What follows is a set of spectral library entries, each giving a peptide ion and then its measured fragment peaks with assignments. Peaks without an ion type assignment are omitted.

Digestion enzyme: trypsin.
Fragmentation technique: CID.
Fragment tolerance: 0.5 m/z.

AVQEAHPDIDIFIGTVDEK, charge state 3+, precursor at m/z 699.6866
591.36 19 y5
595.59 16 b11²⁺
619.34 13 b6-NH3
630.43 12 y6-H2O
636.48 10 b6
648.30 100 y6
649.23 29 y6 13C
668.72 41 b12²⁺
725.65 38 b13²⁺
731.50 11 y13²⁺
754.27 19 b14²⁺
761.50 33 y7
762.55 18 y7 13C
908.68 10 y8
961.72 21 b9
1189.73 15 b11
1336.67 18 b12
Reliability: 0.99